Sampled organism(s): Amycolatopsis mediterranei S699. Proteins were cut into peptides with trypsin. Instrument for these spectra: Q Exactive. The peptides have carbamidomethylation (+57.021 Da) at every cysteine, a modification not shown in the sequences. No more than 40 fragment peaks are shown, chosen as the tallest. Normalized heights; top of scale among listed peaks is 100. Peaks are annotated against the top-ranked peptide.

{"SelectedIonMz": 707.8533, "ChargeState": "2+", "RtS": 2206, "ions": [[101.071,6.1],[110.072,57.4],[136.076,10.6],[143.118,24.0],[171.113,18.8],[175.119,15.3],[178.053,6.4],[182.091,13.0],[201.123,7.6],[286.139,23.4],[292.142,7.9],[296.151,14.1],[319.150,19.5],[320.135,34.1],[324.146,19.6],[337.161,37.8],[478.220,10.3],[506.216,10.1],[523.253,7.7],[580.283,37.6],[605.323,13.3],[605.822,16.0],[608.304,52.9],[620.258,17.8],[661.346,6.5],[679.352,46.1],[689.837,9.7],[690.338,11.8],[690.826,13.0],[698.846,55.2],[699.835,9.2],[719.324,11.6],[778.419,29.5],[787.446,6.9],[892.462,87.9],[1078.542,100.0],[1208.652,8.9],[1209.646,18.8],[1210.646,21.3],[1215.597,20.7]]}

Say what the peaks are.
y1 +R at 175.119 | y5 at 580.283 | y6 +V at 679.352 | y7 +V at 778.419 | y8 +N at 892.462 | y9 +W at 1078.542 | y10 +H at 1215.597 | y10^2 at 608.304 | b3 +QAH at 337.161 | y6-H2O at 661.346 | b2-H2O at 182.091 | b3-H2O at 319.150 | b3-NH3 at 320.135 | b4-NH3 at 506.216 | b5-NH3 at 620.258 | b6-NH3 at 719.324 | a1 at 101.071 | p-H2O^2 at 698.846 | internal-HW-CO at 296.151 | internal-HW at 324.146 | imm H at 110.072

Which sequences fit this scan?
QAHWNVVGSNFR
Confidence: near certain, 99%
Next best: none close

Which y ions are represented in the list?
y1, y5, y6, y7, y8, y9 and y10.

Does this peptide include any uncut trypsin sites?
Count: 0.